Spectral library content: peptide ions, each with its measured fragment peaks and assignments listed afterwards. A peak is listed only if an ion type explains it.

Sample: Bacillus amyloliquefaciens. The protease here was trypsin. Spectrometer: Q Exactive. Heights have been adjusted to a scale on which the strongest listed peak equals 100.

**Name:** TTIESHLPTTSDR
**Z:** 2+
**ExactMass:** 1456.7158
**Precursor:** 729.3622
ProductMz    Intensity    annotation
110.071      18           imm H
175.108      3            a2
175.120      24           y1
185.092      6            b2-H2O
187.144      3            int(TI-CO)
203.102      15           b2
215.139      5            int(TI)
225.098      7            int(SH)
243.133      3            int(IE)
251.149      5            int(HL)
298.175      15           b3-H2O
336.128      3            int(ESH-H2O)
338.180      5            int(SHL)
354.138      3            int(ESH)
507.255      5            y9++
628.316      8            y11++
641.323      12           a6
651.310      9            b6-H2O
669.319      13           b6
676.325      100          y6
720.365      7            precursor-H2O++
720.856      3            precursor-NH3++
754.405      4            a7
782.402      12           b7
789.407      31           y7
926.468      19           y8
1013.497     23           y9
1142.536     19           y10
Est. probability: 99%

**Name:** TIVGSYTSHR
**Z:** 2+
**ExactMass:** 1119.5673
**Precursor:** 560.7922
ProductMz    Intensity    annotation
110.072      3            imm H
129.103      4            int(VG-CO)
136.076      4            imm Y
157.098      1            int(VG)
175.120      12           y1
187.145      100          a2
215.140      35           b2
295.151      1            y2-NH3
312.179      1            y2
314.207      1            b3
382.183      1            y3-NH3
399.213      2            y3
404.192      4            y7++
453.727      5            y8++
500.260      9            y4
663.324      9            y5
732.339      1            y6-H2O
750.355      13           y6
789.362      4            y7-H2O
790.353      3            y7-NH3
807.376      56           y7
888.431      2            y8-H2O
889.413      4            y8-NH3
906.444      70           y8
1019.524     1            y9
Est. probability: 99%

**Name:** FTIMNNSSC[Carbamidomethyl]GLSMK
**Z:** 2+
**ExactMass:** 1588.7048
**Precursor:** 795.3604
ProductMz    Intensity    annotation
104.053      15           imm M
120.081      63           imm F
129.102      15           y1-H2O
130.086      10           y1-NH3
147.113      37           y1
187.144      29           int(TI-CO)
201.123      11           int(LS)
215.138      15           int(TI)
217.136      16           int(IM-CO)
221.129      51           a2
229.094      10           int(NN)
231.113      70           b2-H2O
245.130      10           int(IM)
249.123      74           b2
344.197      83           b3-H2O
362.207      9            b3
365.185      46           y3
535.289      28           y5
695.317      30           y6
782.351      40           y7
869.384      48           y8
983.434      50           y9
1080.443     13           y10-NH3
1097.474     92           y10
1211.475     16           y11-NH3
1228.515     100          y11
Est. probability: 99%

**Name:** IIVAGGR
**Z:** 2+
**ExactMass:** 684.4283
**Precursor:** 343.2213
ProductMz    Intensity    annotation
112.087      4            imm R-NH3
143.118      4            int(VA-CO)
158.092      12           y1-NH3
171.114      3            int(VA)
175.119      12           y1
185.165      14           int(IV-CO)
199.181      64           a2
213.160      2            int(IV)
215.115      7            y2-NH3
227.175      12           b2
272.135      12           y3-NH3
289.162      8            y3
360.200      30           y4
442.243      2            y5-NH3
459.267      100          y5
572.349      12           y6
Est. probability: 99%

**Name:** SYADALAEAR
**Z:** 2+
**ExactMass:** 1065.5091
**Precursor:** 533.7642
ProductMz    Intensity    annotation
136.075      12           imm Y
175.119      11           y1
223.108      100          a2
246.155      12           y2
251.102      32           b2
375.195      7            y3
559.315      12           y5
630.355      30           y6
745.382      26           y7
816.425      50           y8
Est. probability: 99%

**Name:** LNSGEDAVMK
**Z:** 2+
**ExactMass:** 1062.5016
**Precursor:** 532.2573
ProductMz    Intensity    annotation
129.102      35           y1-H2O
130.086      23           y1-NH3
147.113      54           y1
200.139      19           a2
211.108      63           b2-NH3
228.134      28           b2
278.153      61           y2
377.220      20           y3
749.346      64           y7
836.378      100          y8
Est. probability: 99%